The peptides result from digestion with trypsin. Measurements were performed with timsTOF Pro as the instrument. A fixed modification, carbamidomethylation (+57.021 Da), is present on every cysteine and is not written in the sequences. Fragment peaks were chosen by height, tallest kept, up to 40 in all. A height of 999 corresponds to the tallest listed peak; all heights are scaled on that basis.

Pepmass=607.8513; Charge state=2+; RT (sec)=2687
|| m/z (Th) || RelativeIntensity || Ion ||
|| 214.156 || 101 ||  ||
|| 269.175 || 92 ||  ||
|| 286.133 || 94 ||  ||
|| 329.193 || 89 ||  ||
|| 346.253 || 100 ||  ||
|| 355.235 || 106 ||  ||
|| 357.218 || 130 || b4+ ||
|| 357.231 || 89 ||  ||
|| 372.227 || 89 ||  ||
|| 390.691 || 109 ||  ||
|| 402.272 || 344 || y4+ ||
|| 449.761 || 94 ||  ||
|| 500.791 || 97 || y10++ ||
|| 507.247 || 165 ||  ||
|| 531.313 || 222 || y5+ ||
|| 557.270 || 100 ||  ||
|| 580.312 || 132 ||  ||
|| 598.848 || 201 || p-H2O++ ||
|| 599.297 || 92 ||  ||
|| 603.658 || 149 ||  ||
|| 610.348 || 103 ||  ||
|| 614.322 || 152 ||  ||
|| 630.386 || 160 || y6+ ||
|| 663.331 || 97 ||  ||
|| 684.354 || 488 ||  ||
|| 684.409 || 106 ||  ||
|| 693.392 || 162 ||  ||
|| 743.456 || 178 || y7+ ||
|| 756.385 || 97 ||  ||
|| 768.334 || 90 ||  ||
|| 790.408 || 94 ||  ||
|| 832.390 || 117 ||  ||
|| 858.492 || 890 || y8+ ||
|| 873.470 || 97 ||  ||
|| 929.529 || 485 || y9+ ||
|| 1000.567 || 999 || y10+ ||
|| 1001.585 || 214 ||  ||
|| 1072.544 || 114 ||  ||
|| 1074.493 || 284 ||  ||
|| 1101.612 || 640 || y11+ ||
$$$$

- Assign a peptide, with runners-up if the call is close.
  ITAADLVEGVVK (secure, 99%)

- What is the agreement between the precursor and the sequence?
  -3.1 ppm, based on a calculated m/z of 607.8532.

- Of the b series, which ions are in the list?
  b4.

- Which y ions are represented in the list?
  y4, y5, y6, y7, y8, y9, y10 and y11.

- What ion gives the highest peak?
  The ion at m/z 1000.567 is y10+, corresponding to the last 10 residues (AADLVEGVVK), charge 1+.